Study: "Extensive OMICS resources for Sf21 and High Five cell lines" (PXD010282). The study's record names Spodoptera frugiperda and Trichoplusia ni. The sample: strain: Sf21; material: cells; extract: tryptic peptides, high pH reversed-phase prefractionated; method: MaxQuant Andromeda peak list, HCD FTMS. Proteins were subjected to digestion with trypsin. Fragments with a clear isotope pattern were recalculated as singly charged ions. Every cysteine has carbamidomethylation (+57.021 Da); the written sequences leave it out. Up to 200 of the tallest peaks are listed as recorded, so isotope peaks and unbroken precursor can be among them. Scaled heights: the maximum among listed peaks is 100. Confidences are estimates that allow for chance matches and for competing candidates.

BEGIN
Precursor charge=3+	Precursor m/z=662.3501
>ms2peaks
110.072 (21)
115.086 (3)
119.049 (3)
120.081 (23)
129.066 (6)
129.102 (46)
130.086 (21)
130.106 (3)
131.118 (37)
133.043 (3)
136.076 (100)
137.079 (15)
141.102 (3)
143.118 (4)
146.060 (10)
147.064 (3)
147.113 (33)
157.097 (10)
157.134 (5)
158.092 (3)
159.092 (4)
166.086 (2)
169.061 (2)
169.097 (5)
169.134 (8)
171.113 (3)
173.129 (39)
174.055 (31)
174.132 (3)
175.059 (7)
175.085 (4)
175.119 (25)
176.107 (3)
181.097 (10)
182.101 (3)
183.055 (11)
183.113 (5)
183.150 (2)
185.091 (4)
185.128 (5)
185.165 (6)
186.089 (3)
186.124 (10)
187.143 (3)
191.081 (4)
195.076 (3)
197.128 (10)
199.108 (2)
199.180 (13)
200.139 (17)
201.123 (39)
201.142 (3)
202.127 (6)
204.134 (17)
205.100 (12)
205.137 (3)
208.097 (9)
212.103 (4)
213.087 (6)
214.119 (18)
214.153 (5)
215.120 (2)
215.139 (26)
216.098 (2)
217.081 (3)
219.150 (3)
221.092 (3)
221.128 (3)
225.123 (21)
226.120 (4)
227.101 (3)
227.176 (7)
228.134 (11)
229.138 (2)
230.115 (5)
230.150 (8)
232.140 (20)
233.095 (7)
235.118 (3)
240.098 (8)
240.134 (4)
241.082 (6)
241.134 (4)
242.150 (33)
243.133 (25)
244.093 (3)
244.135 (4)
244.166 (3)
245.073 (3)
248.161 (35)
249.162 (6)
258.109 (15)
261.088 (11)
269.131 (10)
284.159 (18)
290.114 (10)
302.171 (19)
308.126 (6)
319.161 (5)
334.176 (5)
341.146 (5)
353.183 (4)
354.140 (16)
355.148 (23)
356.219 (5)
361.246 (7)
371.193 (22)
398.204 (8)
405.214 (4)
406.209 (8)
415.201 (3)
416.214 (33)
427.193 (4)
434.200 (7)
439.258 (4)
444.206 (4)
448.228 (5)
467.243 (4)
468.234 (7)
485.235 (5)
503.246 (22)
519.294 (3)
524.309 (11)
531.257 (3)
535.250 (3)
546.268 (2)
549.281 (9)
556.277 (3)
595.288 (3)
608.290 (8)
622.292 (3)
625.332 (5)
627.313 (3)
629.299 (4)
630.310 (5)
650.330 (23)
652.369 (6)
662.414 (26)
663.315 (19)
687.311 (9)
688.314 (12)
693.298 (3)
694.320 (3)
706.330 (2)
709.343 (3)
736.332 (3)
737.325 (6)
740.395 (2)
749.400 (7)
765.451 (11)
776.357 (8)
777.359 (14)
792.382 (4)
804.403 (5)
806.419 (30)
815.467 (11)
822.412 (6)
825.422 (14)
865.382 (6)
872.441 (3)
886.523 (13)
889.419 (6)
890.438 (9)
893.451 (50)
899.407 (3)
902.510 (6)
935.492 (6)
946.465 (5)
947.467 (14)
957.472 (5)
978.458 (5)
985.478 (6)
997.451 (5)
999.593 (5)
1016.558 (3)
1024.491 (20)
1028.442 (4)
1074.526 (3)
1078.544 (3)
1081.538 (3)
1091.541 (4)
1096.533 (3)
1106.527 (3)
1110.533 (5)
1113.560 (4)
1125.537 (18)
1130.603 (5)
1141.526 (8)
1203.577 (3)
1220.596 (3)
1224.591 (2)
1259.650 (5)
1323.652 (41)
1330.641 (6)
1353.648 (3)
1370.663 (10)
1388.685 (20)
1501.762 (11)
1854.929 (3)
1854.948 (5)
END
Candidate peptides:
- IQELIEENNHLQYITK (confidence 99%)
Formula: C88H141N23O29; Calculated mass: 1984.0266 Da; Mass error: +1.0 ppm; Matched intensity: 26%; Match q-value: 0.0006; Stretches of unproven order: I1-Q2
Peak labels: Imm-Y = 136.08, y1-18 = 129.10, y2 = 248.16, b2 = 242.15, y1 = 147.11, b3 = 371.19, b2-17 = 225.12, y1-17 = 130.09, Imm-H = 110.07, y11 = 1388.69, Imm-Y 13C = 137.08, y6 = 765.45, y12 = 1501.76, y4 = 524.31, y11-18 = 1370.66, y2-18 = 230.15, y3 = 361.25, y2 13C = 249.16, y5 = 652.37, y7 = 902.51, y9 = 1130.60, a2 = 214.15, y10 = 1259.65, internal ELI = 356.22, b3-18 = 353.18, internal LQY = 405.21, y9-17 = 1113.56, b10-17 = 1203.58, y8 = 1016.56, b10 = 1220.60, y14^2 = 872.44, y1-18 13C = 130.11, y15-17 = 1854.93